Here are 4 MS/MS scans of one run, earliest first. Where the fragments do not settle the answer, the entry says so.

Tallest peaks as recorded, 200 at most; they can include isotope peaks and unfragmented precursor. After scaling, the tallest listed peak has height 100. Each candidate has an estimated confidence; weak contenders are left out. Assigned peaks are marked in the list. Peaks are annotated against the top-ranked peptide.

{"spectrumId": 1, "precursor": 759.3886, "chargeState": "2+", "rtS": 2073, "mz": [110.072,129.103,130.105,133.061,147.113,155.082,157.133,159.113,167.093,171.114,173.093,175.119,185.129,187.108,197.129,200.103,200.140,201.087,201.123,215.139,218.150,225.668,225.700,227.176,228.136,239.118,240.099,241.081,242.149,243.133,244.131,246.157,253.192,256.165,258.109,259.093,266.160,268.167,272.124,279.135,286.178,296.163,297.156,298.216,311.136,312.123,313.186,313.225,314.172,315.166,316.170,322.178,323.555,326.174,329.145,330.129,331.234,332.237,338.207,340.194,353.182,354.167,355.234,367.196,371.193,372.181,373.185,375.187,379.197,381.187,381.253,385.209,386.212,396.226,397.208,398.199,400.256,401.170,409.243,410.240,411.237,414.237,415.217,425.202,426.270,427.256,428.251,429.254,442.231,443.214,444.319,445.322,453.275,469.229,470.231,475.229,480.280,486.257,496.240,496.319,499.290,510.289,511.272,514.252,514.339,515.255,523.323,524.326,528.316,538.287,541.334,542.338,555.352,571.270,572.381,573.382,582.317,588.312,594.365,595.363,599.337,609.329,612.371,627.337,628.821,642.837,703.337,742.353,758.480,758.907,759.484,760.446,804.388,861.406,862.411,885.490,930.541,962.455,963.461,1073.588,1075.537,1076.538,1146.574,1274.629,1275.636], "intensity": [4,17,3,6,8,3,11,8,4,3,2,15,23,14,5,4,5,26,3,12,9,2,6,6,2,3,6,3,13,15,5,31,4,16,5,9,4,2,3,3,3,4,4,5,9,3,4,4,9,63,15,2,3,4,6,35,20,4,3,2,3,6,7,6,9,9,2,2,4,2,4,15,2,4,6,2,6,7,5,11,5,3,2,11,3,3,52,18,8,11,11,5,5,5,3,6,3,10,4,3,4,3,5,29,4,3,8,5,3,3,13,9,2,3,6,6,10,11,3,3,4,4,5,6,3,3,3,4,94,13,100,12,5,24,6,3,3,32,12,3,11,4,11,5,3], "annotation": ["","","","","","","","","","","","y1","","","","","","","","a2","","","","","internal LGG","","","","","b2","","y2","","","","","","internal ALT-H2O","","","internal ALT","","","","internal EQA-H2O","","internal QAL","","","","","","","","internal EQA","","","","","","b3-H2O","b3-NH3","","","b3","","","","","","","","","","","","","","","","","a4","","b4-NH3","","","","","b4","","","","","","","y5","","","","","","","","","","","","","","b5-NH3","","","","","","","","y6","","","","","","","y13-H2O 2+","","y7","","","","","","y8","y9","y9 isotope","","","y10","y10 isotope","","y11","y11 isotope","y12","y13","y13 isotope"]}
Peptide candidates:
* IEQALTGTDLGGDAR isolated at M+1 (prob. 99%)
PTMs: none | Bond coverage: 11 of 14 | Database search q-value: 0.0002 | Order taken from the database: I1-E2, G11-D13

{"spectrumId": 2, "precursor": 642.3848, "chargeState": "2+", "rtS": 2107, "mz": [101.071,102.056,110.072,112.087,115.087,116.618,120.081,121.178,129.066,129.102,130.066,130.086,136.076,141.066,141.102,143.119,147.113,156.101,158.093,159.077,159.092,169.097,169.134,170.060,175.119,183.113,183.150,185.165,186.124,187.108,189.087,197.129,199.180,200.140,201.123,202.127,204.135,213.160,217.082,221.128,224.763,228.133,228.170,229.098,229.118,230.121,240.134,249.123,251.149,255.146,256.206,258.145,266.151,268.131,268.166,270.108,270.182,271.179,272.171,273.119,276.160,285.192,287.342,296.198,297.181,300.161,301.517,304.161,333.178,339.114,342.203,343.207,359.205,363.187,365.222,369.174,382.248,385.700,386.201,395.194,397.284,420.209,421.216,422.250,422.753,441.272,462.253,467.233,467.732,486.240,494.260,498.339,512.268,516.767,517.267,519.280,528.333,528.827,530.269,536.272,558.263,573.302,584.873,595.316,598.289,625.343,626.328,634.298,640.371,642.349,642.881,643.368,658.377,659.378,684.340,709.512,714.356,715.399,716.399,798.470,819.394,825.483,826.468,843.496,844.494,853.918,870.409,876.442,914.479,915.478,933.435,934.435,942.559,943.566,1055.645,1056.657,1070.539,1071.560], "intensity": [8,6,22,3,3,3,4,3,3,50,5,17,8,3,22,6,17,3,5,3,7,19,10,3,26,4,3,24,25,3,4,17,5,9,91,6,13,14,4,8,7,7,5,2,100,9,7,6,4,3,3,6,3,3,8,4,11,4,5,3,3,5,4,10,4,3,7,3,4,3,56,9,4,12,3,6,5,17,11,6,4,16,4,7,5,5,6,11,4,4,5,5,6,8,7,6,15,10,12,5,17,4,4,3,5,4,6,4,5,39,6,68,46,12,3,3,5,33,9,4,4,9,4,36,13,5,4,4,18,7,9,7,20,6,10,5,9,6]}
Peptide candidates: no confident match

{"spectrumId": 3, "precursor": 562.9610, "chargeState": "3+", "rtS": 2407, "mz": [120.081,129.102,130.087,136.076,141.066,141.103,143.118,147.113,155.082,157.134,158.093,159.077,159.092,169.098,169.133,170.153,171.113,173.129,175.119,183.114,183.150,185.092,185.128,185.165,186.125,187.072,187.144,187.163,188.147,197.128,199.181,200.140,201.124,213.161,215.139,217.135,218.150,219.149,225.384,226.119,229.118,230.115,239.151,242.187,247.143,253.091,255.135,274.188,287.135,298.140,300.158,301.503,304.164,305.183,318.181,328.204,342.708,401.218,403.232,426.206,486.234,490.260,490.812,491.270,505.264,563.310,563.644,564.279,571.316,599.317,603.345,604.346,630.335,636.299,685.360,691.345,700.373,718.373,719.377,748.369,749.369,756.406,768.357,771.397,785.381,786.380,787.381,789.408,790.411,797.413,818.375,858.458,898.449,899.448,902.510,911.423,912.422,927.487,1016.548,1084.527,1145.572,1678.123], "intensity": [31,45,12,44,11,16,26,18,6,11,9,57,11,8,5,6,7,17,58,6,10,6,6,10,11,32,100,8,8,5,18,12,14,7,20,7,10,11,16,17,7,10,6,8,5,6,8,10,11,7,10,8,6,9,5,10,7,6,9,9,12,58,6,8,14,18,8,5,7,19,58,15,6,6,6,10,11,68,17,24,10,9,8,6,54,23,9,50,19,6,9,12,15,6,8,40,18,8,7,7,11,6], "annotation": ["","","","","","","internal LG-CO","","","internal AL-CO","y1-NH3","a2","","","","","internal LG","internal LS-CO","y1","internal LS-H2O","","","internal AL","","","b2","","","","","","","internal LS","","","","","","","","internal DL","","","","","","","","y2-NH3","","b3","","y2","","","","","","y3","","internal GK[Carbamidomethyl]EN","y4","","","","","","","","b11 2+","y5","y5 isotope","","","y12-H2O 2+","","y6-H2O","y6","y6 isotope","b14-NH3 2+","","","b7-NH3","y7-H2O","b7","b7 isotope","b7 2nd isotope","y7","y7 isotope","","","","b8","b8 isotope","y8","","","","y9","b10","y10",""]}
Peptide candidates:
* DALGK[Carbamidomethyl]ENIADLSVER (prob. 65%)
* DALGKE[Carbamidomethyl]NIADLSVER (prob. 5%)
* another sequence or form (prob. 30%)

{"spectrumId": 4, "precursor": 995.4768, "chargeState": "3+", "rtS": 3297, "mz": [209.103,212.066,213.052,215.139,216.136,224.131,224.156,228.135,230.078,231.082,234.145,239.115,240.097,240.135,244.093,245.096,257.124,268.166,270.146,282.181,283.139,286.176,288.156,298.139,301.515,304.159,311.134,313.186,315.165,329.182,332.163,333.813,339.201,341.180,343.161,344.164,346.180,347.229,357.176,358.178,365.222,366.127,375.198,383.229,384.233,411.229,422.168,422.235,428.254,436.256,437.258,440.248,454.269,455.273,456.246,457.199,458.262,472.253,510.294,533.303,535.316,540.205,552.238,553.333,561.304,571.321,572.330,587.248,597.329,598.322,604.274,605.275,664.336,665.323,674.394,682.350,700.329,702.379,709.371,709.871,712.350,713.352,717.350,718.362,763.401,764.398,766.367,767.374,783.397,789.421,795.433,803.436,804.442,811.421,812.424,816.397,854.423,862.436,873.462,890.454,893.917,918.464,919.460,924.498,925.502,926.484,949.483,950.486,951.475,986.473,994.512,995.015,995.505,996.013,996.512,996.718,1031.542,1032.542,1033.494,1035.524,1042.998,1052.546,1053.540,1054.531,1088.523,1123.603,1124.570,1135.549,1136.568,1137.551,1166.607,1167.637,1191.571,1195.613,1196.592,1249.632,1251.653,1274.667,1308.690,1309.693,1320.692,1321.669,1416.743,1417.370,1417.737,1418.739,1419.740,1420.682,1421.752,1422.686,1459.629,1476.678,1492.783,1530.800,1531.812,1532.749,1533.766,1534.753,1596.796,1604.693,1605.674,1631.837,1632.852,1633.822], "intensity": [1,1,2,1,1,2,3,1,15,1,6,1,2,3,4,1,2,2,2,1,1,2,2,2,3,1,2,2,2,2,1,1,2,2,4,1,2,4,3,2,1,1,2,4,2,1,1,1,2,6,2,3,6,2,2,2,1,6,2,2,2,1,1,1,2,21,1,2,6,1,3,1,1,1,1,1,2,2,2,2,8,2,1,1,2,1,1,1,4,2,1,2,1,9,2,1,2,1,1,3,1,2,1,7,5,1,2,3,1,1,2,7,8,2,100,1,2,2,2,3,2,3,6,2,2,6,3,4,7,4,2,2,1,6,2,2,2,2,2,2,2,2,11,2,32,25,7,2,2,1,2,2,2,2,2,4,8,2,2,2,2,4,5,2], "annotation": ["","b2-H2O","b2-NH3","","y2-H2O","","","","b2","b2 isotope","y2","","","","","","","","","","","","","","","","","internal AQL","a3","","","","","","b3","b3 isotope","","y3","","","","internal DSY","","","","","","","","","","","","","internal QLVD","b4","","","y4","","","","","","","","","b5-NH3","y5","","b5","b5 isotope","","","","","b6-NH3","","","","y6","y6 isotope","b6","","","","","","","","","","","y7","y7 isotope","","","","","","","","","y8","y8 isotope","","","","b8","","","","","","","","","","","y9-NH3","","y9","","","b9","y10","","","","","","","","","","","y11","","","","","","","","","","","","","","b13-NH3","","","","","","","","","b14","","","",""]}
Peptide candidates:
* DNINFLYAHSDEGQQQAQLVDSYISK isolated at M+1 (prob. 98%)
PTMs: none | Bond coverage: 18 of 25 | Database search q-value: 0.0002 | Order taken from the database: D1-N2, Y7-A8, S10-Q14, S25-K26

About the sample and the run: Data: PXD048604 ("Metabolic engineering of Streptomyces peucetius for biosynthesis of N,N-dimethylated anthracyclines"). The sample was sourced from Streptomyces peucetius subsp. caesius. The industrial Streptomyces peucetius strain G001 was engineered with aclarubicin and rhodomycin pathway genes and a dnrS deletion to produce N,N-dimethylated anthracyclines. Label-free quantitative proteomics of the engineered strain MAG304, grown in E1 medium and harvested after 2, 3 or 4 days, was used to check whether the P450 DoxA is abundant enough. For digestion, trypsin was used. Acquisition: HCD on Q Exactive HF.